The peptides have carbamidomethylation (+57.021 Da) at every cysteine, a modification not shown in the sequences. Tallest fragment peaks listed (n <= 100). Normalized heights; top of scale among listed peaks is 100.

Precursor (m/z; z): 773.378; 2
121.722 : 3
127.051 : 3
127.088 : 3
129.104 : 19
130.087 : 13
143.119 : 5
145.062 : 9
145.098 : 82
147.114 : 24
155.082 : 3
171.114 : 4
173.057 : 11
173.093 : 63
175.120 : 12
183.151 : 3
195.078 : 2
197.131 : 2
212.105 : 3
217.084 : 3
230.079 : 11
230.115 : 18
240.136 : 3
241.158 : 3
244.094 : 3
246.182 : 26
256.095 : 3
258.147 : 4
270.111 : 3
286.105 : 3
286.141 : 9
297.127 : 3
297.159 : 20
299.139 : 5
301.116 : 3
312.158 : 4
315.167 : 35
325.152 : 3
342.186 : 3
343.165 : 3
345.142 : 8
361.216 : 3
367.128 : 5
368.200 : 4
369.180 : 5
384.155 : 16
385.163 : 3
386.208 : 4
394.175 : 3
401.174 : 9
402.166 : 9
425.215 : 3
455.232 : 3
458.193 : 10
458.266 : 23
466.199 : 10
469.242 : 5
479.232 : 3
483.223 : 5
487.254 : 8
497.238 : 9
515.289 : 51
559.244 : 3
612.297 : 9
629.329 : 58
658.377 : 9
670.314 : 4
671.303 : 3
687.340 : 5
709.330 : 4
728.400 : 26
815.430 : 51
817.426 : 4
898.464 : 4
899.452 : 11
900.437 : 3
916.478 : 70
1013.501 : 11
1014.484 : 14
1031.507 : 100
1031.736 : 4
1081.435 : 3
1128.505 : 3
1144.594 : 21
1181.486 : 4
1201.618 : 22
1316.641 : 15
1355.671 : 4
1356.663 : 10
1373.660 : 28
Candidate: TAGN[+0.9840]GLDTSVNGPDVK
ID confidence: very high
Competing matches: nothing close
Theoretical neutral mass: 1544.7318 Da
Matched intensity: 78%
Bond coverage: 14 of 15
Observed mass: 1544.741 Da
Stretches of unproven order: T1-A2
Ion assignments: 129.10 y1-18; 130.09 y1-17; 143.12 GL-28 internal; 145.06 GN[+0.9840]-28 internal; 145.10 a2; 147.11 y1; 155.08 b2-18; 171.11 GL internal; 173.06 GN[+0.9840] internal; 173.09 b2; 212.11 b3-18; 217.08 DT internal; 230.08 GN[+0.9840]G internal; 230.12 b3; 244.09 AGN[+0.9840] internal; 246.18 y2; 270.11 GPD internal; 286.14 N[+0.9840]GL internal; 301.12 AGN[+0.9840]G internal; 312.16 PDV internal; 343.17 GN[+0.9840]GL internal; 345.14 b4; 361.22 y3; 369.18 GPDV internal; 384.16 b5-18; 402.17 b5; 458.27 y4; 497.24 b6-18; 515.29 y5; 612.30 y6-17; 629.33 y6; 687.34 y14^2+; 728.40 y7; 815.43 y8; 898.46 y9-18; 899.45 y9-17; 916.48 y9; 1013.50 y10-18; 1014.48 y10-17; 1031.51 y10; 1144.59 y11; 1201.62 y12; 1316.64 y13; 1373.66 y14

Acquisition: Derived from Arabidopsis thaliana. Sample conditions: strain: Col-0; genotype: wild type; material: seedlings (cotyledons); treatment: lincomycin; time: 6 days after sowing; extract: soluble protein fraction. Digestion protease: trypsin. Data acquired on Q Exactive.